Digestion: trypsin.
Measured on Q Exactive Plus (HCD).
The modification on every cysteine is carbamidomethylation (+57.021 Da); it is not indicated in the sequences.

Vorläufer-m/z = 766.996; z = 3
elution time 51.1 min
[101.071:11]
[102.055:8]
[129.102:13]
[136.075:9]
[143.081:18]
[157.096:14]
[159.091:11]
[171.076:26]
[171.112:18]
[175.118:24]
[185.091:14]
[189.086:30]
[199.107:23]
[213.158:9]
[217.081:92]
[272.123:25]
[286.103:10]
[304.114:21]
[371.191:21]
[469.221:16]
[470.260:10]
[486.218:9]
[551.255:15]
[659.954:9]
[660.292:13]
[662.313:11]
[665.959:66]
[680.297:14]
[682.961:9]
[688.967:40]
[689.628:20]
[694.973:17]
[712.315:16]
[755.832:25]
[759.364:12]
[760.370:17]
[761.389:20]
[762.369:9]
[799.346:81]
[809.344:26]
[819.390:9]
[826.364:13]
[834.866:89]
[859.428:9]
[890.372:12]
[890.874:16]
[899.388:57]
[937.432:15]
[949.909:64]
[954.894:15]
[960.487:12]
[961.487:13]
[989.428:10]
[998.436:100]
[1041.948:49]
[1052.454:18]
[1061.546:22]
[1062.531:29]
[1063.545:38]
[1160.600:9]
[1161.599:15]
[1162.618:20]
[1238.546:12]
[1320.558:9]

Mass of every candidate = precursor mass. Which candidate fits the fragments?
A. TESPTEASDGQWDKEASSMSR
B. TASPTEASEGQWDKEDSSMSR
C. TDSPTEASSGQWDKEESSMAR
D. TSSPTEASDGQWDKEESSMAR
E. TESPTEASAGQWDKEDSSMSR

Best fit: C
Per candidate, the matched b and y ions number 1 for A, 2 for B, 18 for C, 10 for D and 2 for E.

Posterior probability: 99%
Fragment matches:
175.118: y1
551.255: y5
680.297: y6
809.344: y7
937.432: y8
469.221: y8^2
1052.454: y9
1238.546: y10
712.315: y12^2
755.832: y13^2
799.346: y14^2
834.866: y15^2
899.388: y16^2
949.909: y17^2
998.436: y18^2
665.959: y18^3
1041.948: y19^2
694.973: y19^3
217.081: b2
304.114: b3
826.364: y15-NH3^2
890.372: y16-H2O^2
890.874: y16-NH3^2
989.428: y18-H2O^2
286.103: b3-H2O
189.086: a2
157.096: internal SP-CO
171.112: internal PT-CO
185.091: internal SP
199.107: internal PT
486.218: internal PTEAS
101.071: Q immonium
102.055: E immonium
159.091: W immonium